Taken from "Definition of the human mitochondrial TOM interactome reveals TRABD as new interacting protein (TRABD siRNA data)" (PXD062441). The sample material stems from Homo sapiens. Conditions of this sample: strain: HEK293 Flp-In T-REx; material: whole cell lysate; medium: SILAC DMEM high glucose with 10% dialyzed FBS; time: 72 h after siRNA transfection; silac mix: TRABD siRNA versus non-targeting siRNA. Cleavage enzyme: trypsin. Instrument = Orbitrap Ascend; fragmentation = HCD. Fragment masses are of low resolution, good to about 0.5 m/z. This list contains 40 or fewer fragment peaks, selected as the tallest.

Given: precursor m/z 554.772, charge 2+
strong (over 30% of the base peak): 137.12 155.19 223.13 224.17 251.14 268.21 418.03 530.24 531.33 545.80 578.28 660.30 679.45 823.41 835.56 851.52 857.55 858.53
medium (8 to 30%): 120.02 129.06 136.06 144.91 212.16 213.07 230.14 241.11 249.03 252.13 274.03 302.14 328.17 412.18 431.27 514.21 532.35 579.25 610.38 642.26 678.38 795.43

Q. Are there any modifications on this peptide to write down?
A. Yes, this peptide carries a heavy SILAC label on K9.

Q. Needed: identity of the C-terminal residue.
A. Lysine, written K.

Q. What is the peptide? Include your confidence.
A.
1. QEGDTFYIK(+8.01): very high

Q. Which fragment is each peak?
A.
155.19 y1
268.21 y2
431.27 y3
578.28 y4
679.45 y5
851.52 y7
678.38 b6
137.12 y1-H2O
241.11 b2-NH3
412.18 b4-H2O
514.21 b5-NH3
660.30 b6-H2O
823.41 b7-H2O
230.14 a2
545.80 prec-H2O++
120.02 imm(F)
136.06 imm(Y)
579.25 y4 iso1

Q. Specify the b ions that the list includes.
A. b6.

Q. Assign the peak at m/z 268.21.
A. m/z: 268.21 | Ion: y2 | Description: the last 2 residues (IK), charge 1+